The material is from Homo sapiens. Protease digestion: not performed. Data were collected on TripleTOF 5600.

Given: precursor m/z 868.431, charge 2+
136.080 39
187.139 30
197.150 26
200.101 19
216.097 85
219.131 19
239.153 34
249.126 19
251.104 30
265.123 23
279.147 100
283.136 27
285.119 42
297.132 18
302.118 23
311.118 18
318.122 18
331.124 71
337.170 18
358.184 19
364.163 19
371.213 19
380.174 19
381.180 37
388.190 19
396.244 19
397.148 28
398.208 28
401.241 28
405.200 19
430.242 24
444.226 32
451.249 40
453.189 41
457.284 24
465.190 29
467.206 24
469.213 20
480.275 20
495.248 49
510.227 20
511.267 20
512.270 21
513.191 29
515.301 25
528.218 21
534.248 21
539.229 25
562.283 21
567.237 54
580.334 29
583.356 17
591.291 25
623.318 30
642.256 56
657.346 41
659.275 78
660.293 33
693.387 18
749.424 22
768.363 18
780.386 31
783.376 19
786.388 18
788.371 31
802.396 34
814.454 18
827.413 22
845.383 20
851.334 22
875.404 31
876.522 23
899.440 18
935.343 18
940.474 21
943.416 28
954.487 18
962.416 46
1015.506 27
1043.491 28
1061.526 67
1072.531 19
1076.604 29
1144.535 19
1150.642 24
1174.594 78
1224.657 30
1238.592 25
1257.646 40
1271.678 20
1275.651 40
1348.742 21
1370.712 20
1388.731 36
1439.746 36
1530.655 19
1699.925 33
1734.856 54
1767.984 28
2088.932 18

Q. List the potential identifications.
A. YDFSFKSSVITLNTN
Confidence in the match: 0.99

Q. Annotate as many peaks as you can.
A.
136.08 → a(1)
216.10 → y(2)-H2O
251.10 → a(2)
331.12 → y(3)-NH3
401.24 → SVIT internal
444.23 → y(4)-NH3
513.19 → b(4)
562.28 → y(5)
642.26 → b(5)-H2O
657.35 → y(6)-H2O
660.29 → b(5)
788.37 → b(6)
802.40 → b(14)^2+
875.40 → b(7)
962.42 → b(8)
1043.49 → b(9)-H2O
1061.53 → b(9)
1076.60 → y(10)
1174.59 → b(10)
1257.65 → b(11)-H2O
1275.65 → b(11)
1370.71 → b(12)-H2O
1388.73 → b(12)
1439.75 → y(13)-H2O

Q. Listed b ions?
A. b4, b5, b6, b7, b8, b9, b10, b11, b12 and b14.

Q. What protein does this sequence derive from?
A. Apolipoprotein B-100 (APOB, P04114), residues 3339 to 3353.

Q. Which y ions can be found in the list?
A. y5 and y10.

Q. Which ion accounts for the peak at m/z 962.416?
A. The peak at m/z 962.416 belongs to b(8), i.e. the first 8 residues (YDFSFKSS), charge 1+.